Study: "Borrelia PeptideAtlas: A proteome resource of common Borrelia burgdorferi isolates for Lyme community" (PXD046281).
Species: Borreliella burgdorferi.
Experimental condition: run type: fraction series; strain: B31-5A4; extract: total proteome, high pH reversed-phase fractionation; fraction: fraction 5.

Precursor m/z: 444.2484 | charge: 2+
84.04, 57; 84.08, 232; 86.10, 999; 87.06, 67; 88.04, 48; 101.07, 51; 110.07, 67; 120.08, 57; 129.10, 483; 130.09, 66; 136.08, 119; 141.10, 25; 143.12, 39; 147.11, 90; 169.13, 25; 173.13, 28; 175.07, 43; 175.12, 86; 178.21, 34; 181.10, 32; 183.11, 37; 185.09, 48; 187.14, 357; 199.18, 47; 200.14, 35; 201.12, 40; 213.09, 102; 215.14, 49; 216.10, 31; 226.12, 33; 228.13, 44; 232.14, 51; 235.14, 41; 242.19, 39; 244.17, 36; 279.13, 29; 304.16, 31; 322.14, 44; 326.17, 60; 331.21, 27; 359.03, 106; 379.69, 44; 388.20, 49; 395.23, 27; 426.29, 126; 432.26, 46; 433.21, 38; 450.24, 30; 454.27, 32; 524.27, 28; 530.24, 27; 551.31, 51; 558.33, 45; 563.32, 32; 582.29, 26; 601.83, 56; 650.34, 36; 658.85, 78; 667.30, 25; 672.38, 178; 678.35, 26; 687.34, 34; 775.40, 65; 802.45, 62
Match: TIN(deam)NLVGR - toss-up; alternatively TINNLVGR selected as M+1 - long shot
The extra dalton could be deamidation or an isotope peak.
Interpreted peaks (top candidate):
86.10  imm. L/I
87.06  imm. N
175.12  y1
187.14  a2
215.14  b2
232.14  y2
331.21  y3
558.33  y5